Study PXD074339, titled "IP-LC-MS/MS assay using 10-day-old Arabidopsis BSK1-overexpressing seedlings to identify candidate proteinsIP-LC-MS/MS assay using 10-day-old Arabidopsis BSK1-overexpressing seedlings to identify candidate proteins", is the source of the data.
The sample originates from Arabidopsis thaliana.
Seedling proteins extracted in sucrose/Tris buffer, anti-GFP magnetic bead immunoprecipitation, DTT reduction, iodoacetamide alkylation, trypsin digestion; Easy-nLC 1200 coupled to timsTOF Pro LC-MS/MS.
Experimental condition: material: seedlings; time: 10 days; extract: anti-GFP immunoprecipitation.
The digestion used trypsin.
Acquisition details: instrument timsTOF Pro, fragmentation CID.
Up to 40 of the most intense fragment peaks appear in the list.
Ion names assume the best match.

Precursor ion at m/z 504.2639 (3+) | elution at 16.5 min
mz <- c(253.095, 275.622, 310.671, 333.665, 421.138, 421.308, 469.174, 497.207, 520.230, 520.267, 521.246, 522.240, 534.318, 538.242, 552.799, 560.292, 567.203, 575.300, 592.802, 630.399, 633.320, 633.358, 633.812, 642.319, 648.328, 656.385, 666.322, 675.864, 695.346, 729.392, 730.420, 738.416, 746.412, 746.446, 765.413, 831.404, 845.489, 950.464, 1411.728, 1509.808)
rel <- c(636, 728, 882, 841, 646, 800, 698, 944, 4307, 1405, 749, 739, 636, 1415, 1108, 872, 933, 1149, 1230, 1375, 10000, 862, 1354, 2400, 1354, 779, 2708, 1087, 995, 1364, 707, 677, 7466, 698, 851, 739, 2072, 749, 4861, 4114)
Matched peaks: 520.230 (y4); 633.320 (y5); 746.412 (y6); 845.489 (y7); 642.319 (y11²⁺); 1411.728 (y12); 666.322 (b6); 333.665 (b6²⁺); 729.392 (y6-NH3); 633.812 (y11-NH3²⁺); 648.328 (b6-H2O); 253.095 (int. DH)
ID: VKEGDHVIIGQC[Carbamidomethyl]R
Conf.: 0.99
Monoisotopic mass: 1509.7722 Da
Error: -1.5 ppm
Protein: Small ribosomal subunit protein uS17x (RPS11C, P42733)
Organism: Arabidopsis thaliana
Order not shown by the fragments: E3-H6, G10-R13